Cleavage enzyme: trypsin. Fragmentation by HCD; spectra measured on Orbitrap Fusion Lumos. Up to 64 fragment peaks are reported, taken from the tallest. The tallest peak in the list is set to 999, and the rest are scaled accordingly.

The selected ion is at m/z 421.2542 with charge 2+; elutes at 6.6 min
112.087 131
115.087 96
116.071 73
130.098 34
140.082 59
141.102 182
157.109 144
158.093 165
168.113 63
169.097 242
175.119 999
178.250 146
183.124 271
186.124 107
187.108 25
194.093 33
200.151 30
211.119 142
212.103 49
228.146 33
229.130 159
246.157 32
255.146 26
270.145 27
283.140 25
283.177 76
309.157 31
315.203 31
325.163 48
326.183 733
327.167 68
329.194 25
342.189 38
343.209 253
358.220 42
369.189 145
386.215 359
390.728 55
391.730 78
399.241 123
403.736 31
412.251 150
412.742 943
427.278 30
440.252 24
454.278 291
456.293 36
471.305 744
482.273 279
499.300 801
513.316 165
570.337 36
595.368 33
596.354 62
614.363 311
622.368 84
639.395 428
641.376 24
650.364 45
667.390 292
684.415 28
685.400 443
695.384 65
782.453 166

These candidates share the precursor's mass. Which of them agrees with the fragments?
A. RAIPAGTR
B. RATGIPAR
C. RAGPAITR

Choice B, RATGIPAR.

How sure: 99%
Identified fragments:
ion	m/z
y1	175.119
precursor-NH3^2+	412.742
b5	499.300
a5	471.305
y3-NH3	326.183
y7	685.400
a7	639.395
b4	386.215
y6	614.363
b7	667.390
b5-NH3	482.273
y3	343.209
internal PA	169.097
internal PA-CO	141.102
y5	513.316
y1-NH3	158.093
y2-NH3	229.130
precursor-H2O^2+	412.251
b4-NH3	369.189
y1-H2O	157.109
b2-NH3	211.119
imm(R-NH3)	112.087
b6	596.354
b7-NH3	650.364
a4	358.220
y4	456.293
b2	228.146
y2	246.157
a2	200.151
b3	329.194